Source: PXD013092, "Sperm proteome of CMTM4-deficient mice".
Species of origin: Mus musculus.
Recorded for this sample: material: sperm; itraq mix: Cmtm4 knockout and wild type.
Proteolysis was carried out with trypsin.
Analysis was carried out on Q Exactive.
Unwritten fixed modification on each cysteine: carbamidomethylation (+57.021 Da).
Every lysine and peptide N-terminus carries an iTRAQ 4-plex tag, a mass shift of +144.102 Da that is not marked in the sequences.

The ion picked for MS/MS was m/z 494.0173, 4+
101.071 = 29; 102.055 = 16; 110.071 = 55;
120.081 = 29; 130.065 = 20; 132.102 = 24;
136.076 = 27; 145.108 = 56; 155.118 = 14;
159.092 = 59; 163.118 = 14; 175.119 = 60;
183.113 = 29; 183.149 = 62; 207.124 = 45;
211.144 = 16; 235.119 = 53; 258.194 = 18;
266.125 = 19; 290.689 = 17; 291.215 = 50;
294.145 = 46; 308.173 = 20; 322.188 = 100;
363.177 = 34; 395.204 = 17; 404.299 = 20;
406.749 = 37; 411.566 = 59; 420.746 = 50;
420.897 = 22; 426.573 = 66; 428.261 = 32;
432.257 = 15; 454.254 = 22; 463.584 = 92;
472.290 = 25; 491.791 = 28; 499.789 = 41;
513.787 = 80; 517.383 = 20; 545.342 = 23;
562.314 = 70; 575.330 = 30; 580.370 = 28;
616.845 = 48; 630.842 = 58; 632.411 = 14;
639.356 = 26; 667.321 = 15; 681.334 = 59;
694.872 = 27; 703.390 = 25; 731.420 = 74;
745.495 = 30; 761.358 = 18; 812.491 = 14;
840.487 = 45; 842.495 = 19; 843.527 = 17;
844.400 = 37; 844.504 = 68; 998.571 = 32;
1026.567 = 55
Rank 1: KYPYWPHQPIENL
Posterior probability: 0.99
Modifications: only the fixed ones
Molecular formula: C90[13C]6H137N21[15N]2O22
Mass error: -2.5 ppm
Intensity explained: 38%
Bond coverage: 7 of 12
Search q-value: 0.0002
Protein: ATP synthase peripheral stalk subunit d, mitochondrial (Atp5pd, Q9DCX2)
Order not fixed by the main ion series: K1-Y2, P3-Y4, P9-N12
Peak labels: 132.102 y1, 580.370 b2, 290.689 b2++, 840.487 b4, 420.746 b4++, 1026.567 b5, 513.787 b5++, 562.314 b6++, 630.842 b7++, 420.897 b7+++, 694.872 b8++, 463.584 b8+++, 812.491 a4, 998.571 a5, 363.177 int. PHQ, 101.071 immonium Q, 102.055 immonium E, 110.071 immonium H, 136.076 immonium Y, 159.092 immonium W, 145.108 intact tag